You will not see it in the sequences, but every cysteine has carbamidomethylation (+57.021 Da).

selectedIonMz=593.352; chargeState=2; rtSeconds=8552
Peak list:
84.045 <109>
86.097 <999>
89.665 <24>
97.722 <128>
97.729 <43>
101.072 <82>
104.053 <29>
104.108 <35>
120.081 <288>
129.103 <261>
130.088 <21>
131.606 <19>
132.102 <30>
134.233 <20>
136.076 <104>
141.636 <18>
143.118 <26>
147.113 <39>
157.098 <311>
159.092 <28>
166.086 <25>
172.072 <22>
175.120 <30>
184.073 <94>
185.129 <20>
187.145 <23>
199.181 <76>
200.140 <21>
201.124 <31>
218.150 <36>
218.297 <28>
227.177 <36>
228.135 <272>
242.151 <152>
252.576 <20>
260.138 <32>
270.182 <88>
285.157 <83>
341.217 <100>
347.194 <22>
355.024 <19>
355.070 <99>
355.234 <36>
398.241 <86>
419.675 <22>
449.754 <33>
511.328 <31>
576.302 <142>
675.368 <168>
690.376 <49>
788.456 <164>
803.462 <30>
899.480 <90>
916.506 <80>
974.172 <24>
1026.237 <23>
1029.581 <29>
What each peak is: 147.11 (y1 +K) | 218.15 (y2 +A) | 347.19 (y3 +E) | 576.30 (y5 +TQ) | 675.37 (y6 +V) | 788.46 (y7 +L) | 916.51 (y8 +Q) | 157.10 (b1 +(carb)-L) | 270.18 (b2 +L) | 398.24 (b3 +Q) | 511.33 (b4 +L) | 130.09 (y1-NH3) | 200.14 (y2-H2O) | 201.12 (y2-NH3) | 899.48 (y8-NH3) | 449.75 (y8-H2O 2+) | 129.10 (a1) | 242.15 (internal LQ) | 341.22 (internal QLV) | 355.23 (internal LQL) | 84.05 (imm. E-H2O) | 86.10 (imm. L/I) | 101.07 (imm. Q)
Candidates:
- (carb)-LLQLVTQEAK	0.90
Modifications: carbamylation on the N-terminus | Elemental formula: C52H92N14O17 | Calculated monoisotopic mass: 1184.6765 Da | Cleavages seen: 8 of 9 | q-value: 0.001 | From protein: Uncharacterized protein (NEMVEDRAFT_v1g245328, A7SHL9) | Residues: 153-162 | Species: Nematostella vectensis | Measured neutral mass: 1184.689 Da | Order not shown by the fragments: T6-Q7

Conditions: Source organism: Nematostella vectensis. The study asks how abiotic stress affects venom (toxin) production in the sea anemone Nematostella vectensis from populations along a latitudinal cline. For proteomics, female polyps from a Massachusetts and a North Carolina population were exposed to a combined stress (heat, salinity, UV) or kept at control conditions, and their proteomes were compared by label-free quantification, with control and stress samples run in pairs and technical triplicates. Recorded for this sample: material: whole polyps (3 females pooled); strain: North Carolina population; treatment: control (20 °C, normal conditions). The peptides result from digestion with trypsin. Instrument = Q Exactive; fragmentation = HCD.